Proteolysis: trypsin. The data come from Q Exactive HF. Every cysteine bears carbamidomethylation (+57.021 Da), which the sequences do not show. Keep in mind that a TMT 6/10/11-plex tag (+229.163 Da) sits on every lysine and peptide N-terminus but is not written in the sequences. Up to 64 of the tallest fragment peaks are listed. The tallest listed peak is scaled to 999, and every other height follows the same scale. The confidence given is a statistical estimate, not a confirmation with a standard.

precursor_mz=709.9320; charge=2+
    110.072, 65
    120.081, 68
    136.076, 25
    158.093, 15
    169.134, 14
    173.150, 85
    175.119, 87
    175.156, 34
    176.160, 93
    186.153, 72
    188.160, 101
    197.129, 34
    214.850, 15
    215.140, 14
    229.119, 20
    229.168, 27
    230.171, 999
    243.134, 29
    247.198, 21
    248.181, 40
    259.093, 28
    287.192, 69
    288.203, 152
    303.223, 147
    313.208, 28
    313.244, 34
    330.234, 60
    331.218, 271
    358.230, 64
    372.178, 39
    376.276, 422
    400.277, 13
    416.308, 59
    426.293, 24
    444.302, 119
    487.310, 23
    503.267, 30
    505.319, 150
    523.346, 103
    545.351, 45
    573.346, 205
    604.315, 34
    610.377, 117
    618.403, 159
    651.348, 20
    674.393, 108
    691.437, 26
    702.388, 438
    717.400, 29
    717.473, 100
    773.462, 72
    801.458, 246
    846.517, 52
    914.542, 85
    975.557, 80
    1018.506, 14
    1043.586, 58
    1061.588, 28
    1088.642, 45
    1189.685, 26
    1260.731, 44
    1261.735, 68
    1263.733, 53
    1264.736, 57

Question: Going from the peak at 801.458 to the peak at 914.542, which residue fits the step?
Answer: The separation is 113.084, consistent with leucine or isoleucine (L/I) at residue mass 113.084.

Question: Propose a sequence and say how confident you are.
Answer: TIEEVIEK
Assignment confidence: 98%

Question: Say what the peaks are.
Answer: y1 376.28, y2 505.32, y3 618.40, y4 717.47, y5 846.52, y6 975.56, y7 1088.64, b1 331.22, b2 444.30, b3 573.35, b4 702.39, b5 801.46, b6 914.54, b7 1043.59, y2-H2O 487.31, b2-H2O 426.29, a1 303.22, a2 416.31, a3 545.35, a4 674.39, a5 773.46, int(IE-CO) 215.14, int(EV) 229.12, int(IE) 243.13, int(EE) 259.09, int(IEE) 372.18, intact tag 230.17